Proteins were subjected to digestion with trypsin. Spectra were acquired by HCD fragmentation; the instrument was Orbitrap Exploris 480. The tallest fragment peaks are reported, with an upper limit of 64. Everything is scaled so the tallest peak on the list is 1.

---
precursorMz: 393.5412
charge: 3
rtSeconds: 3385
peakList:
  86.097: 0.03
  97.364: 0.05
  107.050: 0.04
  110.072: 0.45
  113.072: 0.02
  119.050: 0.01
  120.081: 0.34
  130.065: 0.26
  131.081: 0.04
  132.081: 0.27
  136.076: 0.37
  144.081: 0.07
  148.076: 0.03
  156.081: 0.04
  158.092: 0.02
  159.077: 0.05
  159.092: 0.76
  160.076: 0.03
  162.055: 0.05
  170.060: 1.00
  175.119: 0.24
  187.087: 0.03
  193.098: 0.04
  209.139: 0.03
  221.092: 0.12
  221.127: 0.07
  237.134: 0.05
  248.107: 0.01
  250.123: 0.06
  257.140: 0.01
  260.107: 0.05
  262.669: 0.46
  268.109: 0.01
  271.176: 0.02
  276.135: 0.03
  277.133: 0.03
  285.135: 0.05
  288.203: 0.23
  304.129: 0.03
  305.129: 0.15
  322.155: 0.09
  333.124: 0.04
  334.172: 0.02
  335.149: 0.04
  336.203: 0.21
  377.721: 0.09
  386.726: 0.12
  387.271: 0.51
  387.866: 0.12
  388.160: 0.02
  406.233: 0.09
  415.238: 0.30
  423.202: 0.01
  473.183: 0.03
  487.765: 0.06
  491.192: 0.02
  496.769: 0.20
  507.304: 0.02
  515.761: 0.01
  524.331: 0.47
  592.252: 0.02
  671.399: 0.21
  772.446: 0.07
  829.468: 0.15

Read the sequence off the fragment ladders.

The 3+ precursor ion, m/z 393.5412, has neutral mass 1177.602 Da.

y ladder, starting at 19.018 for water plus a proton, read from the C-terminus:
y1 175.119: +156.101 = R
y2 288.203: +113.084 = L/I
y3 387.271: +99.068 = V
y4 524.331: +137.060 = H
y5 671.399: +147.068 = F
y6 772.446: +101.047 = T
y7 829.468: +57.022 = G
From the last y ion up to MH+: 349.14 = a gap consistent with W + Y

Putting the steps together: {349.14}GTFHVLR. This is not a full sequence. L = Leu or Ile.

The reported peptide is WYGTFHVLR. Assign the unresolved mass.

349.14: WY, 349.143 by calculation
The peptide's calculated mass is 1177.603 Da.

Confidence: high
Interpreted peaks: imm(L/I) at 86.097, imm(H) at 110.072, imm(F) at 120.081, internal GT-CO at 131.081, imm(Y) at 136.076, y1-NH3 at 158.092, internal GT at 159.077, imm(W) at 159.092, y1 at 175.119, internal YG-CO at 193.098, internal HV-CO at 209.139, internal YG at 221.092, internal HV at 237.134, internal FH-CO at 257.140, y4++ at 262.669, y2-NH3 at 271.176, internal FH at 285.135, y2 at 288.203, a2 at 322.155, y5++ at 336.203, y6-H2O++ at 377.721, y6++ at 386.726, y3 at 387.271, p-NH3+++ at 387.866, y7-H2O++ at 406.233, y7++ at 415.238, y8-H2O++ at 487.765, y8++ at 496.769, y4-NH3 at 507.304, y4 at 524.331, y5 at 671.399, y6 at 772.446, y7 at 829.468